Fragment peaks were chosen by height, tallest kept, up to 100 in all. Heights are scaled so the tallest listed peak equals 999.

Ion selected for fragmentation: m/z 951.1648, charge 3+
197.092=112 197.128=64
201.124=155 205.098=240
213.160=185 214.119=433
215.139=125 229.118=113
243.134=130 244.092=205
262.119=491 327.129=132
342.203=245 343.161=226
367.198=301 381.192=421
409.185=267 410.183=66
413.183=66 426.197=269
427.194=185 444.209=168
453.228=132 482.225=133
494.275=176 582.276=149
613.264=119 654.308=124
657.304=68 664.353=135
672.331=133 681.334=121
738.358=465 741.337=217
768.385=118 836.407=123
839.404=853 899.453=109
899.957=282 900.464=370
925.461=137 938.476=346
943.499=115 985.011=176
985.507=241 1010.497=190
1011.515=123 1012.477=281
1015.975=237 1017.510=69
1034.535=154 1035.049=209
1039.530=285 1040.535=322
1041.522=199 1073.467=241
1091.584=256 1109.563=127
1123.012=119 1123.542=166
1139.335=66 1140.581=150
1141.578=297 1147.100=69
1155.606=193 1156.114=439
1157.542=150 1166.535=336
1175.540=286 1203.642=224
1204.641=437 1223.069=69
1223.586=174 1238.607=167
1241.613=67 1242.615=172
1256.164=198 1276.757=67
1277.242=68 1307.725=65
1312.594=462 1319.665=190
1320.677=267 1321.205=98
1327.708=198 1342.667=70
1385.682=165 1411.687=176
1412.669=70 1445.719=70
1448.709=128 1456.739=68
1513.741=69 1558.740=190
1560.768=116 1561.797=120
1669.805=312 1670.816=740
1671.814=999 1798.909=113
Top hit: VNETVEIVGIKPETTTTTVTGVEMFR 99%
Modifications: none
Elemental formula: C124H207N31O43S
Theoretical neutral mass: 2850.4685 Da
Precursor mass error: +1.4 ppm
Share of listed intensity explained: 29%
Backbone bonds with an ion: 16 of 25
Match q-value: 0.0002
Protein: Elongation factor Tu (tuf, Q0RRS3)
Position in protein: 241-266
Annotated peaks:
mz,ion
197.092,b2-NH3
214.119,b2
342.203,internal VEI
343.161,b3
426.197,b4-H2O
444.209,b4
453.228,y3
582.276,y4
654.308,b6-H2O
672.331,b6
681.334,y5
738.358,y6
768.385,b7-NH3
839.404,y7
899.453,y16(2+)
938.476,y8
1039.530,y9
1040.535,y9 iso1
1123.542,y10-NH3
1140.581,y10
1204.641,y22(2+)
1241.613,y11
1319.665,y24(2+)
1342.667,y12
1669.805,y15
Probable second peptide in the scan: GFGFISVDGGGSDVFVHYSAIQMDGYK [z=3] - b2 205.098, b3 262.119, y3 367.198, b4 409.185, y4 482.225, y5 613.264, y9 1012.477, y10 1175.540, y11 1312.594, y13 1558.740

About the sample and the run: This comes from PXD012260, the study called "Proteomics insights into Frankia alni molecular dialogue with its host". Biological source: Frankia alni ACN14a. enzyme=trypsin. Instrument used: Q Exactive.